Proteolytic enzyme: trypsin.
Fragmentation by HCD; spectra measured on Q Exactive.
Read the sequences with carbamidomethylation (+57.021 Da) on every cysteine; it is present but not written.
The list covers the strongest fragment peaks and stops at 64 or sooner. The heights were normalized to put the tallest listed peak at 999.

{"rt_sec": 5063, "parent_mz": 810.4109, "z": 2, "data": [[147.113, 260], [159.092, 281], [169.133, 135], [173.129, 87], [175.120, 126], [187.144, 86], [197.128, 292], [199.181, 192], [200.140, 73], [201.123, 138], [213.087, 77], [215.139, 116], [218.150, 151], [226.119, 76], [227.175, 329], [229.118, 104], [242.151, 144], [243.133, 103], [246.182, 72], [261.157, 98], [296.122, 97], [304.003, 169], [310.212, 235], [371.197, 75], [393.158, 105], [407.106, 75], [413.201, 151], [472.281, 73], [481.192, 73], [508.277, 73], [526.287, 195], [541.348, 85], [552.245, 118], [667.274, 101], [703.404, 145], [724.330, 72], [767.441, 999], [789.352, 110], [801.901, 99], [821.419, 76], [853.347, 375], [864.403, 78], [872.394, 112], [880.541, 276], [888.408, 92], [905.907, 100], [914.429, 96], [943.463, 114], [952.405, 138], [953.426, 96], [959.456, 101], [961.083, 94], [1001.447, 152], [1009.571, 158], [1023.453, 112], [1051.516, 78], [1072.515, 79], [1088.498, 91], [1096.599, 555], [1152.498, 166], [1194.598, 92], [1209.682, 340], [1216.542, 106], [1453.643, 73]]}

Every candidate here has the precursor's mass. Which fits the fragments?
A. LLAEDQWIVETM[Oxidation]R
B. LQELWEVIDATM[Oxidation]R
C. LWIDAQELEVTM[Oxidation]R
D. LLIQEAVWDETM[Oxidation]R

D (LLIQEAVWDETM[Oxidation]R). A count of matched b and y ions gives 3 for A, 4 for B, 1 for C and 8 for D.

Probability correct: 99%
What each peak is: y1+ at 175.120; y4+ at 552.245; y5+ at 667.274; y6+ at 853.347; y7+ at 952.405; y8+ at 1023.453; y9+ at 1152.498; b2+ at 227.175; y6-CH4SO+ at 789.352; y8-CH4SO+ at 959.456; y9-CH4SO+ at 1088.498; a2+ at 199.181; p-NH3++ at 801.901; immonium W at 159.092